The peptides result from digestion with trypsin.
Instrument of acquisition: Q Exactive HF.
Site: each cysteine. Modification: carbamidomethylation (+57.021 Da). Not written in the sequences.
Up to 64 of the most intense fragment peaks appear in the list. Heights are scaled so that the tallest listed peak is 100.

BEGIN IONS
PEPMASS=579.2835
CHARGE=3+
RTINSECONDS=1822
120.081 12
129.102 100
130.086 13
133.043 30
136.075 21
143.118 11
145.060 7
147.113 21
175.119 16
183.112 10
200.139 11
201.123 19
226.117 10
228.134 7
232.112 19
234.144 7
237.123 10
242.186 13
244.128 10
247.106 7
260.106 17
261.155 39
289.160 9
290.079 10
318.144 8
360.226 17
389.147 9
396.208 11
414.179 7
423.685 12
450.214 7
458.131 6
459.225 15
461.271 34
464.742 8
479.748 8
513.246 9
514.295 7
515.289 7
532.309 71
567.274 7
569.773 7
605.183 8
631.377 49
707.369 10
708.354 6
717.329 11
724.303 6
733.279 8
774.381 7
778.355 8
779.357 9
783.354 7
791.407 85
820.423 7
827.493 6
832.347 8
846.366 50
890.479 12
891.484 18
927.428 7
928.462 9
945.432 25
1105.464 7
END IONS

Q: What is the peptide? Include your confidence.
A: LKEGECEVCVATVNK
ID confidence: secure
Competing matches: none close

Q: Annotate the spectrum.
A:
129.102 → y1-H2O
130.086 → y1-NH3
133.043 → immonium C(cam)
147.113 → y1
183.112 → int(TV-H2O)
201.123 → int(TV)
232.112 → int(VC-CO)
242.186 → b2
244.128 → y2-NH3
260.106 → int(VC)
261.155 → y2
290.079 → int(EC)
360.226 → y3
389.147 → int(CEV)
396.208 → y7 2+
423.685 → b7 2+
461.271 → y4
514.295 → y5-H2O
532.309 → y5
631.377 → y6
717.329 → b6
774.381 → y7-NH3
791.407 → y7
846.366 → b7
890.479 → y8
927.428 → b8-H2O
945.432 → b8
1105.464 → b9

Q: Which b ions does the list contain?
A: b2, b6, b7, b8 and b9.

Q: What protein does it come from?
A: Mesencephalic astrocyte-derived neurotrophic factor homolog (A0A7M7GE03), residues 21 to 35.

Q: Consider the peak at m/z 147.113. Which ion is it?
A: At m/z 147.113: y1, corresponding to the last residue (K), charge 1+.